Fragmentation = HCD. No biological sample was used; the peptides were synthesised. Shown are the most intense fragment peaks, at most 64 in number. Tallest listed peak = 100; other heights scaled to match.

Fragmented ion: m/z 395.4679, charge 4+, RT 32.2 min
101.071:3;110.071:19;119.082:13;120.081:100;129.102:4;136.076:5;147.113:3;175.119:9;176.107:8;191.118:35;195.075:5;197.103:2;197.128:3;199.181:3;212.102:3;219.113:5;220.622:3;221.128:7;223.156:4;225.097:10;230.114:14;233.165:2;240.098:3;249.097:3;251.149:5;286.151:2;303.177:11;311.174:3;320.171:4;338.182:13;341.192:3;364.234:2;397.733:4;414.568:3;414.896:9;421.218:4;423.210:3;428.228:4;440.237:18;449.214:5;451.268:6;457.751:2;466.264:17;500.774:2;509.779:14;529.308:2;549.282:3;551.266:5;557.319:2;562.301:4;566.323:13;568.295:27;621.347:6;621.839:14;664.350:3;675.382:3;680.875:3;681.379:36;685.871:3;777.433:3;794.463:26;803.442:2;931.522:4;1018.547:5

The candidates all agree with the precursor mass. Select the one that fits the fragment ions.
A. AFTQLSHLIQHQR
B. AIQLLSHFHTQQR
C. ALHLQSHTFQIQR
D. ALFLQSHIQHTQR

A = AFTQLSHLIQHQR. The number of matched b and y ions is 16 for A, 2 for B, 2 for C and 2 for D.

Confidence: 0.99
Peak assignments: 101.071 = imm. Q; 110.071 = imm. H; 120.081 = imm. F; 175.119 = y1; 191.118 = a2; 197.103 = internal SH-CO; 212.102 = internal TQ-H2O; 219.113 = b2; 220.622 = y3^2; 223.156 = internal HL-CO; 225.097 = internal SH; 230.114 = internal TQ; 251.149 = internal HL; 286.151 = y2-NH3; 303.177 = y2; 320.171 = internal LSH-H2O; 338.182 = internal LSH; 341.192 = y5^2; 364.234 = internal HLI; 397.733 = y6^2; 423.210 = y3-NH3; 440.237 = y3; 451.268 = internal LSHL; 457.751 = y7-NH3^2; 466.264 = y7^2; 500.774 = y8-H2O^2; 509.779 = y8^2; 551.266 = y4-NH3; 557.319 = y9-H2O^2; 566.323 = y9^2; 568.295 = y4; 621.347 = y10-H2O^2; 621.839 = y10-NH3^2; 664.350 = y5-NH3; 680.875 = y11^2; 681.379 = y5; 777.433 = y6-NH3; 794.463 = y6; 931.522 = y7; 1018.547 = y8